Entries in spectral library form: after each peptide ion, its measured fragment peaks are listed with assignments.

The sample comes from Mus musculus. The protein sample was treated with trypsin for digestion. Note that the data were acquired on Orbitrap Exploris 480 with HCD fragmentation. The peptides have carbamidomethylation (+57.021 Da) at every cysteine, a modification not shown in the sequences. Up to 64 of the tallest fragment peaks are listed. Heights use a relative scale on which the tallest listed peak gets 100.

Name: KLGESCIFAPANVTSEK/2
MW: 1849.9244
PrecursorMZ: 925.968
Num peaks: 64
101.107 5 a1
102.888 7
102.944 6
129.102 52 y1-H2O
130.087 9 y1-NH3
147.113 21 y1
197.165 6
240.135 5 int APA
242.187 6 b2
248.071 5 int SC
258.145 9 y2-H2O
276.155 11 y2
283.140 16 int PAN
354.214 4
361.155 4 int SCI
363.187 28 y3
382.205 8 int PANV
400.256 5 a4
428.256 9 b4
434.135 5 int GESC
453.247 4
464.235 47 y4
483.255 6 int PANVT
515.282 6 b5
547.216 8
563.301 14 y5
644.824 4 b12 2+
647.317 4 a6
657.299 4 b6-H2O
660.306 4
675.317 10 b6
677.352 14 y6
681.326 4
694.354 5 b13 2+
694.860 5 b13 2+ isotope
699.335 5
748.376 5 y7
760.402 17 a7
765.324 4
770.377 6 b7-H2O
788.395 22 b7
827.427 7 y8-H2O
828.413 7 y8-NH3
845.436 100 y8
898.467 4 y9-H2O
899.452 4 y9-NH3
907.476 7 a8
908.458 5
916.473 43 y9
916.964 12 p-H2O 2+
918.449 5 b8-NH3
935.466 22 b8
978.506 8 a9
988.490 5 b9-H2O
1006.502 59 b9
1063.541 50 y10
1174.596 8 b11
1176.630 14 y11
1288.631 11 b12
1336.659 11 y12
1387.689 9 b13
1423.687 13 y13
1488.757 4 b14
1609.761 11 y15
Estimated confidence: 99%

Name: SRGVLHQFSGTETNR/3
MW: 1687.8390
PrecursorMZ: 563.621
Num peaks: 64
101.071 43 imm. Q
102.055 9 imm. E
110.071 100 imm. H
112.087 5 imm. R-NH3
120.081 15 imm. F
129.102 18
130.086 7
147.113 25
173.092 19
173.128 16
175.119 19 y1
189.087 6
201.087 15
201.123 18
217.082 14
227.112 5 b2-NH3
230.129 6
231.112 9
244.167 13
248.139 6
258.147 10
266.124 8 int HQ
270.144 7
272.136 5 y2-NH3
276.157 18
288.156 7
298.139 6
311.692 42
325.690 36 b6 2+
334.204 55
345.175 5
363.188 50
372.241 6
375.722 17
389.719 86 b7 2+
399.195 8
400.234 11 b4
440.742 10
449.257 9
463.257 8 b8 2+
485.321 28 a5
511.237 13 y9-H2O 2+
513.314 82 b5
519.252 10 y4
541.298 21
545.295 10
555.799 8
557.945 34 p-NH3 3+
571.254 7
612.336 20
620.298 12 y5
622.380 24 a6
623.375 8
650.373 94 b6
677.322 43 y6
711.405 12
746.344 8 y7-H2O
764.353 87 y7
778.437 7 b7
893.413 6 y8-H2O
911.422 69 y8
927.479 19
1022.454 13 y9-NH3
1039.482 20 y9
Estimated confidence: 99%

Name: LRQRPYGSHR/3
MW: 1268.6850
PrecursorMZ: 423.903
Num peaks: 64
110.071 49 imm. H
112.087 20 imm. R-NH3
113.071 15
115.087 18
116.071 8
129.102 8
156.113 11
158.093 17 y1-NH3
175.119 100 y1
233.127 7
253.166 23 b2-NH3
263.682 14
265.141 8
268.140 7
269.167 21 b4-NH3 2+
270.192 10 b2
271.594 7
277.680 24 b4 2+
317.692 12 b5-NH3 2+
343.093 20
345.087 14
356.533 13
358.679 8 y6 2+
371.086 12
371.542 7
373.083 7
392.157 11
392.656 17
401.158 7
401.662 10
403.890 27
404.223 37
411.875 6
414.669 7
415.169 9
415.278 9
418.228 45 p-NH3 3+
431.234 15
456.231 44 y4
463.742 7
465.767 16
470.755 8 b8-H2O 2+
475.263 35
479.764 15 b8 2+
488.772 10
492.243 10 y8-NH3 2+
500.757 48 y8 2+
509.329 8
512.330 8
525.784 11
529.271 9
533.282 8
533.783 9
534.296 66
537.326 34 b4-NH3
540.282 8
548.293 36 b9 2+
549.289 18
556.805 23
561.782 11
570.295 41 y9-NH3 2+
619.293 22 y5
716.347 38 y6
941.494 9 b8-NH3
Estimated confidence: 99%

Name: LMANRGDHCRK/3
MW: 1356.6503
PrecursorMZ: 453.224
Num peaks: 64
104.053 25 imm. M
110.071 25 imm. H
112.087 4 imm. R-NH3
113.071 5
124.113 9
129.102 65 y1-H2O
130.085 4 y1-NH3
131.142 4
133.044 4 imm. C(cam)
147.113 6 y1
169.133 82
175.089 5
175.119 16
210.025 6
217.136 41 a2
226.020 12
227.772 7
227.799 8
300.655 10 y4 2+
379.686 4 b7 2+
386.682 4 y6 2+
388.194 12
419.186 5
448.215 6 b8 2+
457.697 6
463.243 6 y3
472.206 15
473.224 5
475.241 15
484.215 8
484.716 10
485.209 4
493.223 67
504.729 6
513.237 5 y8-NH3 2+
513.737 5 y8-NH3 2+ isotope
514.237 24
521.752 11 y8 2+
528.728 8
539.754 6
540.253 6
540.745 4
548.266 15 y9-H2O 2+
548.757 34 y9-NH3 2+
549.744 16
550.238 12
557.271 98 y9 2+
558.744 60
577.286 5
600.307 32 y4
601.299 9
605.767 5
613.786 12 y10-H2O 2+
614.279 26 y10-NH3 2+
622.791 100 y10 2+
630.260 5
645.276 26
647.289 57
758.370 5 b7
772.341 6 y6
775.387 17
1105.531 4
1169.799 6
1356.866 4
Estimated confidence: 99%

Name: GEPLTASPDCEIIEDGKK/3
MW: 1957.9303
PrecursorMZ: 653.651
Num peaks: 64
102.055 37 imm. E
110.071 19
120.081 14
129.102 30 y1-H2O
133.043 21 imm. C(cam)
136.076 81
141.066 31
147.113 21 y1
159.077 50 a2
173.093 20
175.119 12
183.149 80
186.124 14
187.071 26 b2
211.144 38
213.087 21
231.097 26
241.083 11
257.140 11
259.092 24
260.125 11 int TAS
282.108 10
284.125 9 b3
285.132 14
290.081 11
294.182 14 int PLT-H2O
312.193 25 int PLT
332.230 36 y3
373.119 11 int PDC
383.229 11 int PLTA
447.257 25 y4
450.245 29
452.250 23
470.261 41 int PLTAS
484.287 20
485.290 38
502.158 20 int PDCE
546.276 12 y9 2+
551.294 35
558.289 13 y5-H2O
576.300 56 y5
615.242 11 int PDCEI
643.308 14 y11-H2O 2+
682.342 21
686.821 9 y12-H2O 2+
689.384 100 y6
695.829 48 y12 2+
714.360 26
751.365 9
771.379 28
781.874 12 y14 2+
802.468 44 y7
869.387 9
886.406 82
931.512 20 y8
953.407 11
971.417 22
1023.524 23
1049.468 33
1091.545 19 y9
1170.579 13
1206.569 19 y10
1303.611 33 y11
1390.659 10 y12
Estimated confidence: 99%